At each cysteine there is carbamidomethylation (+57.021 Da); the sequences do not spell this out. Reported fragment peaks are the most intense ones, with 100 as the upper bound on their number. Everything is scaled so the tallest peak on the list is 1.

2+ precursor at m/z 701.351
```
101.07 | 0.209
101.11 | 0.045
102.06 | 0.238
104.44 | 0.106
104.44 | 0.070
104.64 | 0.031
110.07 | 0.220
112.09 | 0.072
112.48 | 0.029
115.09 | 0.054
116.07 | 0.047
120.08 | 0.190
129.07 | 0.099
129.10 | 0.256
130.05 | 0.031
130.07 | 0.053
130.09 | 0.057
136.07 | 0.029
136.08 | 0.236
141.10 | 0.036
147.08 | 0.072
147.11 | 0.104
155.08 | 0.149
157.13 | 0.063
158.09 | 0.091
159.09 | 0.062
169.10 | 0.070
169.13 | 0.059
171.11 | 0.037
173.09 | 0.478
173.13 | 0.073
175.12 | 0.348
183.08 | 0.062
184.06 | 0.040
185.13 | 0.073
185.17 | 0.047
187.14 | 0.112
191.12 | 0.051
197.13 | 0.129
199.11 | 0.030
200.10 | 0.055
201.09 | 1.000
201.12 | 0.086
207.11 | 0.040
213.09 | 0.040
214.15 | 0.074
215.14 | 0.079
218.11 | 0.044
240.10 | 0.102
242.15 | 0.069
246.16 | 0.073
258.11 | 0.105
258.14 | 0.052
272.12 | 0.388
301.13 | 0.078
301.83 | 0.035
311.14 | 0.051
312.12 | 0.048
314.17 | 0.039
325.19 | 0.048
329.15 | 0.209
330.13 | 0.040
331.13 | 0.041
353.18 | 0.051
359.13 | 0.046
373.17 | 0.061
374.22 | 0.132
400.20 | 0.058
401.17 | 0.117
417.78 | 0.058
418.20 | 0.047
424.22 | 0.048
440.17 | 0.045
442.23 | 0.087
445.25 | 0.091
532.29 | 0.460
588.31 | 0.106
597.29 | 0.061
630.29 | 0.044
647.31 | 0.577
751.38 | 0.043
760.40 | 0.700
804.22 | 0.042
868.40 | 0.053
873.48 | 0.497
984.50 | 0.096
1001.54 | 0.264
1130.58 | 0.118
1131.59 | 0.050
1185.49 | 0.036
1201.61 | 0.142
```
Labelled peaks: y1 175.12 | y2 246.16 | y4 374.22 | y5 445.25 | y6 532.29 | y7 647.31 | y8 760.40 | y9 873.48 | y10 1001.54 | y11 1130.58 | y12 1201.61 | b2 201.09 | b3 272.12 | b4 401.17 | y1-17 158.09 | y7-17 630.29 | b2-18 183.08 | a2 173.09 | a4 373.17 | internal-AG 129.07 | internal-AGA 200.10 | internal-QL-28 214.15 | internal-EQ-18 240.10 | internal-QL 242.15 | internal-EQ 258.11 | internal-AEQ-18 311.14 | internal-AEQ 329.15 | internal-AEQL 442.23 | Q immonium 101.07 | E immonium 102.06 | R-17 immonium 112.09
Top candidate: AEAEQLIDSAGAAR
Assignment confidence: 0.99
Calculated mass: 1400.6896 Da | Explained intensity: 63% | Bonds covered: 11 of 13 | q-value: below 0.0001 | Protein: Heme biosynthesis-associated TPR protein (hemY, A0ABR4RCV2) | Location: 228-241 | Taxon: Bordetella bronchiseptica

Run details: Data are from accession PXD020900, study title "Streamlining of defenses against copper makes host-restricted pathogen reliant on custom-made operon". Sample from Bordetella bronchiseptica. The sample: material: cells; medium: Stainer-Scholte medium. Cleaved with trypsin. The mass spectrometer used for acquisition was Q Exactive.